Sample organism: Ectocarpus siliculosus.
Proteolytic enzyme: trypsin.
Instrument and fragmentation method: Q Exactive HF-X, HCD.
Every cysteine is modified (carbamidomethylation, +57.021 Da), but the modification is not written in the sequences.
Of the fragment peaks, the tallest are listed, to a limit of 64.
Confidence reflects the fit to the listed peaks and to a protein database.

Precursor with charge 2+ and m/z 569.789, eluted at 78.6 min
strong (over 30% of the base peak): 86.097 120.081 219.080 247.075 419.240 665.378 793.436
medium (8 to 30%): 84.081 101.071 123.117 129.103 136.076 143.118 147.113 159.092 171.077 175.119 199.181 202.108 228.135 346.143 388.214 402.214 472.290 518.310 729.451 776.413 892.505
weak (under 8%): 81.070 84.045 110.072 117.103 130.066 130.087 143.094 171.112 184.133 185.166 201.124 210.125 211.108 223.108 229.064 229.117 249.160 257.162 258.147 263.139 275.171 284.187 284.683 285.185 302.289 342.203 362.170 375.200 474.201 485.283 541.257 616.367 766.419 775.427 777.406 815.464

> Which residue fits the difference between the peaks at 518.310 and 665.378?
Peak-to-peak difference 147.068; matches phenylalanine (F), residue mass 147.068.

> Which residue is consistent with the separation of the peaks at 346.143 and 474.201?
The gap is 128.058, which matches glutamine (Q), residue mass 128.059.

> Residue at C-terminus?
R (arginine).

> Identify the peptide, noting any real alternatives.
1. DMVQFVPFR (prob. 0.99)

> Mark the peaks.
247.075 (b2+) | 219.080 (a2+) | 665.378 (y5+) | 793.436 (y6+) | 419.240 (y3+) | 120.081 (imm. F) | 518.310 (y4+) | 228.135 (VQ internal) | 175.119 (y1+) | 892.505 (y7+) | 402.214 (y3-NH3+) | 346.143 (b3+) | 776.413 (y6-NH3+) | 101.071 (imm. Q) | 375.200 (VQF internal) | 84.045 (imm. Q-NH3) | 474.201 (b4+) | 229.064 (b2-H2O+)

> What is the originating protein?
Similar to copine VIII isoform 2 (Esi_0144_0057, D7FKI8), residues 481 to 489.

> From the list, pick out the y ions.
y1, y3, y4, y5, y6 and y7.

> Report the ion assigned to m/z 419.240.
The peak at m/z 419.240 is assigned to y3+, which represents the last 3 residues (PFR), charge 1+.